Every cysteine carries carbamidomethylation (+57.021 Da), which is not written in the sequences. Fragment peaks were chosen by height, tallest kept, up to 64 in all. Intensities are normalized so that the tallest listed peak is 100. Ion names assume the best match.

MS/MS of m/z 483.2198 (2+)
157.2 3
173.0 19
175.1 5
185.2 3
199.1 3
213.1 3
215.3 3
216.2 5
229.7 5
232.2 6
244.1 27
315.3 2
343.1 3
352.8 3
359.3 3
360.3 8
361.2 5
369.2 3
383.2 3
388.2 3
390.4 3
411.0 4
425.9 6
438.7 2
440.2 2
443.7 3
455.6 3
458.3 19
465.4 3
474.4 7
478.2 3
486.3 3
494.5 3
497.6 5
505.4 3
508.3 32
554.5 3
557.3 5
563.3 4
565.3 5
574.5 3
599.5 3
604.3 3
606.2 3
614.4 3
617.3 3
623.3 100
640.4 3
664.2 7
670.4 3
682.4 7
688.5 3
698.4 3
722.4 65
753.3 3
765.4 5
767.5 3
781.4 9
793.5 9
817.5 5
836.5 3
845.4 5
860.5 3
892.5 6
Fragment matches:
157.2 y1-H2O
173.0 b2
175.1 y1
216.2 a3
232.2 y2
244.1 b3
361.2 y3
440.2 b5-H2O
458.3 b5
508.3 y4
623.3 y5
722.4 y6
793.5 y7
Suggested sequence: DGAVDFEGR (confident)
Modifications: none
Chemical formula: C40H60N12O16
Theoretical neutral mass: 964.4250 Da
Explained intensity: 61%
Bonds covered: 7 of 8
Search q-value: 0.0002
Measured neutral mass: 964.425 Da
Order not shown by the fragments: D1-G2

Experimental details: The sample: run type: fraction series; organism: Candidatus Nanohaloarchaeum antarcticus with Halorubrum lacusprofundi (enrichment co-culture); material: cells (whole cell protein extract); extract: SDS-PAGE gel slice, in-gel trypsin digest; fraction: gel slice 95-175 kDa. Protein cleavage by trypsin. MS/MS acquired on Orbitrap Fusion Lumos. The fragment scans are low resolution (about ±0.5 m/z).